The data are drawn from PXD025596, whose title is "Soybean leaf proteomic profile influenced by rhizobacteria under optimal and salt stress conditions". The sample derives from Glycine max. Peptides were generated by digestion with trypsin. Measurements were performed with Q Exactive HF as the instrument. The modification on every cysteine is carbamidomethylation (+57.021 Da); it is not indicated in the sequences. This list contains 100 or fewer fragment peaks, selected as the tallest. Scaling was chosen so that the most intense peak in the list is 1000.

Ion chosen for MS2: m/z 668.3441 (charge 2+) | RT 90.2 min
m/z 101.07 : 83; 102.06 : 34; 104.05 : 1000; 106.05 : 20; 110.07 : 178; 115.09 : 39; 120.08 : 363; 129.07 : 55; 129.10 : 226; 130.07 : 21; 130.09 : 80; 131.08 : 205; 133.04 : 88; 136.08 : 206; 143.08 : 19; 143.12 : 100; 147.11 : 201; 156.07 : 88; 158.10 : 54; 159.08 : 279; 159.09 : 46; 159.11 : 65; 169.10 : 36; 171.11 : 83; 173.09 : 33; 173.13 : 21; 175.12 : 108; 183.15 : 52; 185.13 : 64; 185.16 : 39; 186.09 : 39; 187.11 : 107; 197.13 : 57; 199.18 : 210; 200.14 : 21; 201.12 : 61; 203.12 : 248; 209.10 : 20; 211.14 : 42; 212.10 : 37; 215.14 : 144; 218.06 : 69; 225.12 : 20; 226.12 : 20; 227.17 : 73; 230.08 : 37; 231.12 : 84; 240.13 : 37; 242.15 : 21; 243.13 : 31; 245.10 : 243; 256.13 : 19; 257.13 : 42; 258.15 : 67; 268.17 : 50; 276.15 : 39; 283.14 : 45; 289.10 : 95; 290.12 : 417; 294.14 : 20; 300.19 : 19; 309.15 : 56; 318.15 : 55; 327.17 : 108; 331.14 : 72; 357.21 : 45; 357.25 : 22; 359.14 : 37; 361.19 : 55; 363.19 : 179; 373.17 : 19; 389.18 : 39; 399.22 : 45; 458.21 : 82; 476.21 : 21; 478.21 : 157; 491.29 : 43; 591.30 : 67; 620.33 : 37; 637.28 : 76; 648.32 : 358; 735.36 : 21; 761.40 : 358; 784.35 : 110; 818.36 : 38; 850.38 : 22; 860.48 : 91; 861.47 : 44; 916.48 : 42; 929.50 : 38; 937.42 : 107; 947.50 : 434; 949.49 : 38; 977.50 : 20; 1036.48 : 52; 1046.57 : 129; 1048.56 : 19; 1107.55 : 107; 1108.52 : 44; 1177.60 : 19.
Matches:
- SAMVSVIGLDSEK - almost certain, 99%
Molecular formula: C56H98N14O21S | Monoisotopic mass: 1334.6752 Da | Error: -1.1 ppm | Neutral mass: 1334.674 Da | Order taken from the database: S1-A2
Matched peaks: 104.05 = imm. M, 947.50 = y_9, 290.12 = b_3, 648.32 = y_6, 761.40 = y_7, 159.08 = b_2, 203.12 = int MV-CO, 129.10 = y_1-H2O, 131.08 = a_2, 147.11 = y_1, 363.19 = y_3, 478.21 = y_4, 1046.57 = y_10, 187.11 = int VS, 143.12 = int IG-CO, 860.48 = y_8, 231.12 = int MV, 171.11 = int IG, 458.21 = b_5-H2O, 130.09 = y_1-NH3, 258.15 = y_2-H2O, 591.30 = y_5, 159.11 = int VS-CO, 361.19 = a_4, 318.15 = int MVS, 357.21 = int SVIG, 276.15 = y_2, 389.18 = b_4, 929.50 = y_9-H2O, 169.10 = int VS-H2O, 102.06 = imm. E, 476.21 = b_5, 300.19 = int SVI